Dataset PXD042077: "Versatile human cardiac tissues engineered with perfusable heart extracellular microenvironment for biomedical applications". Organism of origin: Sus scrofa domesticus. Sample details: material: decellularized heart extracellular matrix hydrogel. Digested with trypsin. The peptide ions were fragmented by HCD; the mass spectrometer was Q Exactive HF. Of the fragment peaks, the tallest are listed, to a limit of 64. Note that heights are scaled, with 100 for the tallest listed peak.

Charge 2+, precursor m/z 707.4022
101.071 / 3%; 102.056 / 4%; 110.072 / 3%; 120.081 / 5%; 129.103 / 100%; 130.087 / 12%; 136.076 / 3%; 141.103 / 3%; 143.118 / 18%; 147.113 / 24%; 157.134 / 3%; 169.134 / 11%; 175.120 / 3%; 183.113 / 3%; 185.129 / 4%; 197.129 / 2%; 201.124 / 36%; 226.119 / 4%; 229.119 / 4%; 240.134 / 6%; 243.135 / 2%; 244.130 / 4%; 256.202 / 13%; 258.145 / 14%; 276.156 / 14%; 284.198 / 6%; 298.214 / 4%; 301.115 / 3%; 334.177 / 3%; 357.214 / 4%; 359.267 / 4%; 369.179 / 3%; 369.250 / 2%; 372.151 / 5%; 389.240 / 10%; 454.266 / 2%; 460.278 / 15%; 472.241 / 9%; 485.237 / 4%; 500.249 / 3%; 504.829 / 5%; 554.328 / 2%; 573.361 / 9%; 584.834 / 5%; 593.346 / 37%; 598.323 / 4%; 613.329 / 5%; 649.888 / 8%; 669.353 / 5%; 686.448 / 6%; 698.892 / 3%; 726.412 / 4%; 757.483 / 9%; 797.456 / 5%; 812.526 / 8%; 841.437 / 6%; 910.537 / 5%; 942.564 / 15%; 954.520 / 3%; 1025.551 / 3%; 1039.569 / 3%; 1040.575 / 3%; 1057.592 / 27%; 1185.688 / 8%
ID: DIKN(deam)GQALLALEK, probability 0.99
Mods: deamidation on N4
Chemical formula: C62H108N16O21
Calculated monoisotopic mass: 1412.7875 Da
Precursor mass error: +1.7 ppm
Share of listed intensity explained: 74%
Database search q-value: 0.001
Observed mass: 1412.790 Da
Stretches of unproven order: G5-Q6
Fragment annotation:
ion	m/z
y(1)	147.113
y(2)	276.156
y(3)	389.240
y(4)	460.278
y(5)	573.361
y(6)	686.448
y(7)	757.483
y(9)	942.564
y(10)	1057.592
y(11)	1185.688
y(11)++	593.346
y(12)++	649.888
b(2)	229.119
b(3)	357.214
b(4)	472.241
b(8)	841.437
b(9)	954.520
y(1)-H2O	129.103
y(1)-NH3	130.087
y(2)-H2O	258.145
y(11)-NH3++	584.834
a(2)	201.124
precursor-NH3++	698.892
int. AL-CO	157.134
int. AL	185.129
int. LE	243.135
int. KN(deam)	244.130
int. ALL	298.214
int. N(deam)GQ	301.115
int. ALLA	369.250
int. N(deam)GQA	372.151
imm Q	101.071
imm E	102.056